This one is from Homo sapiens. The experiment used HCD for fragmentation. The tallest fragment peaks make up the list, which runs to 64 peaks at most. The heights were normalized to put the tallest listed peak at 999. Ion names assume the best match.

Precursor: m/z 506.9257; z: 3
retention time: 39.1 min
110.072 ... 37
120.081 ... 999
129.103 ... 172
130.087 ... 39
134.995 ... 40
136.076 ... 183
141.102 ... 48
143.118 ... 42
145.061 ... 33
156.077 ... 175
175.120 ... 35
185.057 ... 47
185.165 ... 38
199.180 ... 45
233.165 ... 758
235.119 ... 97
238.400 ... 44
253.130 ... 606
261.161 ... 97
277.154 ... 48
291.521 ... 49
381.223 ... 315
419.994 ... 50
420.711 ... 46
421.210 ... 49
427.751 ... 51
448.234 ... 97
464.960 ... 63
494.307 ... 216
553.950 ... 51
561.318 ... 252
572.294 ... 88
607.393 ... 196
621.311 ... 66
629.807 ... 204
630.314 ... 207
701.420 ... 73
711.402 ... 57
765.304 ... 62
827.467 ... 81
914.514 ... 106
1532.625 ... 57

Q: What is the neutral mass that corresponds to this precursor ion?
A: Mass (neutral) 1517.755 Da, computed as (m/z − 1.00728) × 3.

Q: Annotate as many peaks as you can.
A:
110.072  imm. H
120.081  imm. F
136.076  imm. Y
145.061  int. GS
156.077  y1+
233.165  a2+
235.119  y2-H2O+
253.130  y2+
261.161  b2+
277.154  int. YI
381.223  y3+
421.210  int. SGYI
494.307  y4+
572.294  y11++
607.393  y5+
629.807  y12++
630.314  y12++ 13C
827.467  y7+
914.514  y8+

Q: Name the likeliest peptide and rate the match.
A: FLDN[Deamidated]GGSGYILKPH
ID confidence: very high, 99%

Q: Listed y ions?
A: y1, y2, y3, y4, y5, y7, y8, y11 and y12.

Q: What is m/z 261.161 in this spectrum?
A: The peak at m/z 261.161 is the ion b2+, which here means the first 2 residues (FL), charge 1+.

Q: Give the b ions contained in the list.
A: b2.